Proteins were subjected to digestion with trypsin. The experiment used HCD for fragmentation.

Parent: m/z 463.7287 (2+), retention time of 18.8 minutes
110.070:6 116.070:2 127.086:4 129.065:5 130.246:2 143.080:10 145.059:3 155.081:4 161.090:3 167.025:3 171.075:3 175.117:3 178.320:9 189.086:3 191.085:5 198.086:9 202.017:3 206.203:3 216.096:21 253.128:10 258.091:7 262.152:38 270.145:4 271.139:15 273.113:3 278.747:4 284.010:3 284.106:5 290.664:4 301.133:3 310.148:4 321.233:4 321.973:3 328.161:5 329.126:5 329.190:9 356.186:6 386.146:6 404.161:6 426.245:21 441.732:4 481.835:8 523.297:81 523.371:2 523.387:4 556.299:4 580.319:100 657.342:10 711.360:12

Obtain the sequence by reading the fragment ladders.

The precursor's neutral mass is 925.443 Da, given m/z 463.7287 and charge 2+.

y series, read from the C-terminus, beginning at water plus a proton (19.018):
y1 175.117: +156.099 = R
y3 329.190: +154.073 = a gap that may be G + P (this step gives no order)
y4 426.245: +97.055 = P
y5 523.297: +97.052 = P
y6 580.319: +57.022 = G
y7 711.360: +131.041 = M
Beyond the last y ion, up to the whole peptide (MH+): 215.09 = a gap that may be N + T, or Q + S (this step gives no order)

b ladder, starting at 1.007 for a proton, read from the N-terminus:
b? 129.065: +128.058 = a gap that may be Q, or A + G (this step gives no order)
b? 216.096: +87.031 = S
b? 404.161: +188.065 = a gap that may be G + M, or S + T (this step gives no order)

Putting the steps together: <128.058>SMGPP<154.073>R. This is not a full sequence.

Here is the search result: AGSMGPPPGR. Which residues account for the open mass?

128.058 Da is AG, whose residues add up to 128.059.
154.073 Da is PG, whose residues add up to 154.074.
Whole peptide: calculated 925.444 Da, measured 925.443.

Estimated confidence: 99%
Explained peaks: internal-GP-CO (127.086), b2 (129.065), internal-GS (145.059), internal-GP (155.081), y1 (175.117), b3-H2O (198.086), b3 (216.096), y5²⁺ (262.152), y6²⁺ (290.664), b4-H2O (329.126), y3 (329.190), y7²⁺ (356.186), b5-H2O (386.146), b5 (404.161), y4 (426.245), y5 (523.297), y6 (580.319), y7 (711.360)